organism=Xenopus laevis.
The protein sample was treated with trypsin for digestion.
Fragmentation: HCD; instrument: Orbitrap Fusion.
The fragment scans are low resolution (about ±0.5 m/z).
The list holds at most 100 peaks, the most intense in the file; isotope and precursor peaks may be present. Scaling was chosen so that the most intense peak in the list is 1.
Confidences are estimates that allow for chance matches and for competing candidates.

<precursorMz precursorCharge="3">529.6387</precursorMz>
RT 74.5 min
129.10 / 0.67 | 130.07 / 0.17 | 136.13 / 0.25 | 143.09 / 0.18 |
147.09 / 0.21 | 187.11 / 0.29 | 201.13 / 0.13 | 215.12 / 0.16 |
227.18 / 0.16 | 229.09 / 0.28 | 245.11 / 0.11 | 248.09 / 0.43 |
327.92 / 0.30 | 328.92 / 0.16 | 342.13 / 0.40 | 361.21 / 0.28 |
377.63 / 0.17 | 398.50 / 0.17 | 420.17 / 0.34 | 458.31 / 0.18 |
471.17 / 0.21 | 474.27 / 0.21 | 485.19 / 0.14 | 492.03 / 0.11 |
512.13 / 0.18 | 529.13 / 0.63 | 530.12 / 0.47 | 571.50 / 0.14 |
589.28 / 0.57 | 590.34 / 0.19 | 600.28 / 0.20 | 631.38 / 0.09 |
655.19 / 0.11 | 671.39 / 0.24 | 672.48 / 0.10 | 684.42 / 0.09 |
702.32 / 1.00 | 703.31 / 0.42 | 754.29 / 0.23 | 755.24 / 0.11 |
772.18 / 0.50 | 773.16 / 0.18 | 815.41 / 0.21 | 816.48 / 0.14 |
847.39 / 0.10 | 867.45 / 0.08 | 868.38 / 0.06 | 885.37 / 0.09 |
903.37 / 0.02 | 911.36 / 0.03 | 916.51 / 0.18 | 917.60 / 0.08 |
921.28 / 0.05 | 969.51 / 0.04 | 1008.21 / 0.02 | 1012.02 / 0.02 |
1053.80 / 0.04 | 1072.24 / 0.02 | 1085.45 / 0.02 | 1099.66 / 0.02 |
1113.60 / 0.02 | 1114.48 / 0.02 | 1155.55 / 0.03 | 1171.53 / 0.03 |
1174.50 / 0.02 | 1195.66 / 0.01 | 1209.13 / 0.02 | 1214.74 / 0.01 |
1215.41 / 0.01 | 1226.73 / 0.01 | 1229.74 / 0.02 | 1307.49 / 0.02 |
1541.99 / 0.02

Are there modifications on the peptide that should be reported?
None to report.

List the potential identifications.
AKGVDEATIIDILTK
Certainty: 98%

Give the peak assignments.
129.10	b3++ or y1-H2O+
147.09	y1+
229.09	a3+
248.09	y2+
361.21	y3+
377.63	b8-H2O++
471.17	b5+
474.27	y4+
485.19	y9-H2O++
589.28	y5+
590.34	y5+ M+1
600.28	b6+
671.39	b7+
672.48	b7+ M+1
684.42	y6-H2O+
702.32	y6+
703.31	y6+ M+1
754.29	b8-H2O+
755.24	b8-H2O+ M+1
772.18	b8+
773.16	b8+ M+1
815.41	y7+
816.48	y7+ M+1
867.45	b9-H2O+
885.37	b9+
916.51	y8+
917.60	y8+ M+1
969.51	y9-H2O+
1099.66	y10-NH3+
1113.60	b11+
1114.48	b11+ M+1
1226.73	b12+

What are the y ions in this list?
y1, y2, y3, y4, y5, y6, y7 and y8.

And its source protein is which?
Annexin (anxa1.2.L, Q6DKC4), residues 49 to 63; the same sequence is also encoded elsewhere (other genes: 3).